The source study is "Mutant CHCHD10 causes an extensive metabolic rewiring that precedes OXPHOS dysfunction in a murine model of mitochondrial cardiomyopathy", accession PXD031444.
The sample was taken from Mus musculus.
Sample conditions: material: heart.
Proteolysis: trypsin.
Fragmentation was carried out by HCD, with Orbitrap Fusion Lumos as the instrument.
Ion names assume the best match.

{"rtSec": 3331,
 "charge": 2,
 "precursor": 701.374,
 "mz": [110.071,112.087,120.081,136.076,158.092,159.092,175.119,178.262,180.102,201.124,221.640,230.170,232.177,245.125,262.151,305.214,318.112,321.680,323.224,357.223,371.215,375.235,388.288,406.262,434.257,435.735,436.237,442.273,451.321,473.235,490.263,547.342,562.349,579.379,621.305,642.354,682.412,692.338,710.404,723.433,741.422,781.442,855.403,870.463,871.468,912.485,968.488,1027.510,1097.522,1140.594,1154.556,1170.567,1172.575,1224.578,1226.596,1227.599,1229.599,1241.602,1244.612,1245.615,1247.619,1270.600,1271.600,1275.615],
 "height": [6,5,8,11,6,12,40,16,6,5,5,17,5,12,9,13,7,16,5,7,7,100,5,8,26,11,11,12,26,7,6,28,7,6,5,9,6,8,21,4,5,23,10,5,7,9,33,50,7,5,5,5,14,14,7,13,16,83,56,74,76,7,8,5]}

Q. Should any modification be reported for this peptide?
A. Yes, the peptide is modified: a TMTpro tag on the N-terminus.

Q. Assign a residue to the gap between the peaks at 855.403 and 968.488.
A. Gap: 113.085 | Match: leucine or isoleucine (L/I) | Residue mass: 113.084

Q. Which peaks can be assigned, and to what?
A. 175.119 [y1] | 262.151 [y2] | 375.235 [y3] | 490.263 [y4] | 621.305 [y5] | 692.338 [y6] | 855.403 [y7] | 968.488 [y8] | 434.257 [b1] | 547.342 [b2] | 710.404 [b3] | 781.442 [b4] | 912.485 [b5] | 1027.510 [b6] | 1140.594 [b7] | 158.092 [y1-NH3] | 245.125 [y2-NH3] | 357.223 [y3-H2O] | 473.235 [y4-NH3] | 406.262 [a1] | 682.412 [a3] | 201.124 [int IS] | 318.112 [int AMD] | 112.087 [imm(R-NH3)] | 136.076 [imm(Y)] | 305.214 [cleaved tag]

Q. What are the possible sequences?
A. (+304.21)-ELYAMDISR (secure, 99%)

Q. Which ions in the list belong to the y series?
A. y1, y2, y3, y4, y5, y6, y7 and y8.

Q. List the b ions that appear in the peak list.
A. b1, b2, b3, b4, b5, b6 and b7.

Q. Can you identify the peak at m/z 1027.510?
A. m/z 1027.510 is due to b6, that is, the first 6 residues (ELYAMD), charge 1+.